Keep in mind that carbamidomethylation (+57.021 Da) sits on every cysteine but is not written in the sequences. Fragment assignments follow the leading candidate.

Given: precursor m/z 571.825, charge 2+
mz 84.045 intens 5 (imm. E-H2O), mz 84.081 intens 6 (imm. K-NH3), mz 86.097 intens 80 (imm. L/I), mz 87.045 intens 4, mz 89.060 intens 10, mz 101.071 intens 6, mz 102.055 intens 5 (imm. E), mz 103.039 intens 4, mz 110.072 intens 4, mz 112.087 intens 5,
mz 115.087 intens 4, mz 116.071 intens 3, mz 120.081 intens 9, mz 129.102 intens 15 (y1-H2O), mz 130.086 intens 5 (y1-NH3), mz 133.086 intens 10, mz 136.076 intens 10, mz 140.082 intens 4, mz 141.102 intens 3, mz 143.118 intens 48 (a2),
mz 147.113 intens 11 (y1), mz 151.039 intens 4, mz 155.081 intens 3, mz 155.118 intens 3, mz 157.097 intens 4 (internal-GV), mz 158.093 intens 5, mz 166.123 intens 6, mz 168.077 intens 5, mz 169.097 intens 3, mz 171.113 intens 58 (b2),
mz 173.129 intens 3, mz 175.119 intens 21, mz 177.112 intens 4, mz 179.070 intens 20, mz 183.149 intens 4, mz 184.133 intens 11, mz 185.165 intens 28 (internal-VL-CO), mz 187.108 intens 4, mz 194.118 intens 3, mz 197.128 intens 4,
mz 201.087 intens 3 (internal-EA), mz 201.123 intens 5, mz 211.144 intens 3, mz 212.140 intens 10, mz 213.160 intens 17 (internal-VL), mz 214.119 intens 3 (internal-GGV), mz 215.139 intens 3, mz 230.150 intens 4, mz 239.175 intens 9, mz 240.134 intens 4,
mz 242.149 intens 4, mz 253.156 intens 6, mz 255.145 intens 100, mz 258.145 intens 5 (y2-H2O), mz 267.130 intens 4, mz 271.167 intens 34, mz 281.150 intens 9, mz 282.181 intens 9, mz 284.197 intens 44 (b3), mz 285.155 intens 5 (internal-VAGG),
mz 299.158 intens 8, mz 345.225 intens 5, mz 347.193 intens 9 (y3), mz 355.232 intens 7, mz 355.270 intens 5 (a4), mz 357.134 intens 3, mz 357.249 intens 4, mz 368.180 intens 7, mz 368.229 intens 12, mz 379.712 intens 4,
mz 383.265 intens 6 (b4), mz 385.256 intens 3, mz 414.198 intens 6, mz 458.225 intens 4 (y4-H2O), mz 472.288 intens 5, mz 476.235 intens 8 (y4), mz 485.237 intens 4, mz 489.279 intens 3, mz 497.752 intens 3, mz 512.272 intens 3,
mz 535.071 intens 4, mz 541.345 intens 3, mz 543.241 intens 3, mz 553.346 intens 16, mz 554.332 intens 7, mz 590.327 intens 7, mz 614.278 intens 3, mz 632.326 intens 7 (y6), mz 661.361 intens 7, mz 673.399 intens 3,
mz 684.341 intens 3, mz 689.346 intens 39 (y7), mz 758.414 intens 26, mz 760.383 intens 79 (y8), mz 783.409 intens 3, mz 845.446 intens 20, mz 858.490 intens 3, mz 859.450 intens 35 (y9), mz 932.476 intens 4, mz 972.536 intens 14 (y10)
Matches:
  AVLVAGGVEAEK (99%)
Chemical formula: C50H87N13O17; Calculated mass: 1141.6343 Da; Matched intensity: 49%; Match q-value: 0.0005; Precursor neutral mass: 1141.635 Da; Order not shown by the fragments: A1-V2, G7-V8, A10-E11

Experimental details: Proteins were proteolysed with trypsin. MS/MS acquired on Q Exactive. Peaks come from MaxQuant's processed lists, in which most multiply charged fragments are given as 1+.